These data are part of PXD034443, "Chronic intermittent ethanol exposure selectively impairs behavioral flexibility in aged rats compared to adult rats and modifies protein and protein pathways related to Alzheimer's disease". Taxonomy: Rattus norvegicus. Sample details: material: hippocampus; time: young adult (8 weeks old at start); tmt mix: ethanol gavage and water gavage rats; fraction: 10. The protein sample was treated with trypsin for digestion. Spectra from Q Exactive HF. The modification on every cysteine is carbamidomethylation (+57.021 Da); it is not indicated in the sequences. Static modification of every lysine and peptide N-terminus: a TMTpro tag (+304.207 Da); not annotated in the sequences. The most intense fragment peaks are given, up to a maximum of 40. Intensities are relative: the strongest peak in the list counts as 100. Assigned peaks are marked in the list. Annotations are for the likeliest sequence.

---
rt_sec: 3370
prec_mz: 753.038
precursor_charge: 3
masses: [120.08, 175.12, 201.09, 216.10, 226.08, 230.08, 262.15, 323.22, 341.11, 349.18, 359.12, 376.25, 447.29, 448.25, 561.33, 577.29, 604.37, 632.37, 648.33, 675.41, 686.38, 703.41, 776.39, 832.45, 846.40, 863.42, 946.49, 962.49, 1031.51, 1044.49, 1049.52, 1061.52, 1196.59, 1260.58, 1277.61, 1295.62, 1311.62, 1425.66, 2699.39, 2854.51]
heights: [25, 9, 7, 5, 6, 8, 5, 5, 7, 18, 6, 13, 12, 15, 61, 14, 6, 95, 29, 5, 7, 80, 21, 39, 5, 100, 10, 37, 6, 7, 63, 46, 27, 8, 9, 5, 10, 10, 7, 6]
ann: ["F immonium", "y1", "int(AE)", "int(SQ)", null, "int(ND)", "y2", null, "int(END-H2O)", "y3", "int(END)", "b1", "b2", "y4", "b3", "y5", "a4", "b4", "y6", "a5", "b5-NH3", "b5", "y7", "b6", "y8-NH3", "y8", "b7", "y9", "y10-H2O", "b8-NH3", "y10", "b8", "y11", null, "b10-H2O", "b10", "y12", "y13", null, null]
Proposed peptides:
  AANAAENDFSVSQAEVSSR | very high, 99%
PTMs: only the fixed ones; Formula: C87[13C]7H150N26[15N]2O36; Matched intensity: 96%; Backbone bonds with an ion: 18 of 18; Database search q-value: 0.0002; Observed mass: 2256.092 Da